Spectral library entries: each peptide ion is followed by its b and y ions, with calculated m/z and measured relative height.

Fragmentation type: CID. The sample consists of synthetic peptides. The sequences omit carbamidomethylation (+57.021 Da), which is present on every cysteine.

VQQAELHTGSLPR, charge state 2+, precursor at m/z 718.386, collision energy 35
{228.1343, 9} b2,{272.1717, 17} y2,{356.1928, 10} b3,{384.2116, 2} y7^2+,{385.2558, 11} y3,
{427.2299, 6} b4,{440.7536, 3} y8^2+,{454.2352, 1} b8^2+,{472.2878, 8} y4,{482.7460, 1} b9^2+,
{505.2749, 2} y9^2+,{526.2620, 1} b10^2+,{529.3093, 40} y5,{540.7935, 6} y10^2+,{556.2725, 9} b5,
{604.8228, 36} y11^2+,{630.3569, 62} y6,{631.3304, 15} b12^2+,{669.3566, 25} b6,{767.4158, 100} y7,
{806.4155, 27} b7,{880.4999, 66} y8,{907.4632, 24} b8,{964.4847, 5} b9,{1009.5425, 44} y9,
{1051.5167, 8} b10,{1080.5796, 47} y10,{1164.6007, 15} b11,{1208.6382, 43} y11,{1261.6536, 3} b12,
{1336.6968, 1} y12

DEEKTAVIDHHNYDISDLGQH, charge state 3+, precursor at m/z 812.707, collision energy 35
{245.0768, 2} b2,{284.1353, 1} y2,{285.1375, 1} y5^2+,{302.1347, 1} b5^2+,{341.1568, 5} y3,
{374.1194, 4} b3,{385.1956, 1} y7^2+,{443.7295, 1} b8^2+,{454.2408, 40} y4,{501.2429, 2} b9^2+,
{502.2144, 4} b4,{524.2407, 2} y9^2+,{569.2678, 7} y5,{581.2622, 2} y10^2+,{603.2620, 7} b5,
{638.3018, 14} b11^2+,{649.7916, 37} y11^2+,{656.2998, 18} y6,{674.2991, 9} b6,{695.3233, 17} b12^2+,
{718.3211, 100} y12^2+,{769.3839, 49} y7,{773.3676, 10} b7,{775.8346, 13} y13^2+,{776.8550, 16} b13^2+,
{832.3766, 11} y14^2+,{834.3685, 26} b14^2+,{881.9108, 17} y15^2+,{884.4108, 17} y8,{886.4517, 9} b8,
{890.9105, 14} b15^2+,{917.4294, 28} y16^2+,{934.4265, 4} b16^2+,{967.9532, 56} y17^2+,{991.9399, 83} b17^2+,
{1001.4786, 51} b9,{1032.0007, 9} y18^2+,{1047.4741, 18} y9,{1048.4819, 22} b18^2+,{1076.9927, 8} b19^2+,
{1096.5220, 5} y19^2+,{1138.5375, 15} b10,{1141.0220, 94} b20^2+,{1161.5171, 24} y10,{1275.5964, 2} b11,
{1298.5760, 7} y11,{1389.6393, 1} b12,{1435.6349, 2} y12,{1550.6619, 1} y13,{1552.7026, 1} b13,
{1663.7460, 1} y14,{1667.7296, 1} b14,{1762.8143, 1} y15,{1780.8137, 1} b15

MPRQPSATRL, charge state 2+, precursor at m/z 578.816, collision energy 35
{229.1005, 12} b2,{274.1635, 1} y5^2+,{288.2030, 1} y2,{322.6899, 1} y6^2+,{349.1761, 1} b6^2+,
{384.6947, 1} b7^2+,{385.2016, 12} b3,{386.7192, 1} y7^2+,{389.2507, 2} y3,{435.2185, 2} b8^2+,
{460.2878, 4} y4,{464.7698, 36} y8^2+,{513.2602, 100} b4,{513.2691, 100} b9^2+,{513.2961, 100} y9^2+,
{547.3198, 5} y5,{610.3130, 1} b5,{644.3726, 30} y6,{697.3450, 2} b6,{768.3821, 8} b7,
{772.4312, 27} y7,{869.4298, 8} b8,{928.5323, 14} y8,{1025.5309, 1} b9,{1025.5851, 1} y9

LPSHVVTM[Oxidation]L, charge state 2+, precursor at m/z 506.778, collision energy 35
{211.1441, 1} b2,{218.1212, 1} b4^2+,{279.1373, 18} y2,{298.1761, 1} b3,{317.1896, 1} b6^2+,
{367.7134, 1} b7^2+,{380.1850, 41} y3,{401.7100, 1} y7^2+,{435.2350, 4} b4,{441.2311, 100} b8^2+,
{450.2364, 22} y8^2+,{479.2534, 13} y4,{534.3035, 15} b5,{578.3218, 3} y5,{633.3719, 52} b6,
{715.3807, 1} y6,{734.4196, 22} b7,{802.4128, 4} y7,{881.4550, 16} b8,{899.4655, 5} y8

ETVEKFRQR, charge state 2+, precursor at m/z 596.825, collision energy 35
{175.1190, 10} y1,{231.0975, 3} b2,{294.1554, 9} b5^2+,{303.1775, 18} y2,{330.1660, 2} b3,
{367.6896, 66} b6^2+,{367.7246, 66} y5^2+,{432.2459, 11} y6^2+,{445.7402, 1} b7^2+,{459.2086, 7} b4,
{459.2786, 7} y3,{481.7802, 11} y7^2+,{509.7694, 11} b8^2+,{532.3040, 100} y8^2+,{606.3470, 5} y4,
{734.3719, 11} b6,{734.4420, 11} y5,{863.4846, 7} y6,{890.4730, 13} b7,{962.5530, 2} y7,
{1018.5316, 18} b8

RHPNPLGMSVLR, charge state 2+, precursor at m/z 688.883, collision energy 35
{288.2030, 3} y2,{294.1673, 8} b2,{358.2036, 4} b6^2+,{386.7143, 6} b7^2+,{387.2714, 6} y3,
{388.2284, 2} y7^2+,{391.2201, 3} b3,{436.7548, 3} y8^2+,{452.2345, 7} b8^2+,{474.3035, 5} y4,
{493.7762, 3} y9^2+,{495.7505, 13} b9^2+,{505.2630, 16} b4,{542.3026, 13} y10^2+,{545.2847, 5} b10^2+,
{601.8268, 54} b11^2+,{602.3157, 54} b5,{605.3439, 4} y5,{610.8320, 26} y11^2+,{662.3654, 15} y6,
{715.3998, 12} b6,{772.4213, 7} b7,{775.4495, 4} y7,{872.5023, 41} y8,{903.4618, 10} b8,
{986.5452, 14} y9,{990.4938, 6} b9,{1083.5979, 100} y10,{1089.5623, 17} b10,{1202.6462, 39} b11,
{1220.6569, 57} y11

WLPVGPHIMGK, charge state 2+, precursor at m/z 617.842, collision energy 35
{204.1343, 1} y2,{293.1625, 1} y5^2+,{300.1707, 12} b2,{335.1747, 2} y3,{341.6889, 1} y6^2+,
{370.1996, 1} y7^2+,{394.2161, 1} b7^2+,{397.2234, 2} b3,{419.7338, 1} y8^2+,{448.2588, 1} y4,
{450.7581, 1} b8^2+,{468.2602, 100} y9^2+,{496.2918, 3} b4,{516.2784, 2} b9^2+,{524.8022, 6} y10^2+,
{544.7891, 2} b10^2+,{553.3133, 3} b5,{585.3177, 5} y5,{650.3661, 1} b6,{682.3705, 5} y6,
{739.3920, 10} y7,{787.4250, 1} b7,{838.4604, 3} y8,{900.5090, 2} b8,{935.5131, 74} y9,
{1031.5496, 2} b9,{1048.5972, 1} y10,{1088.5709, 1} b10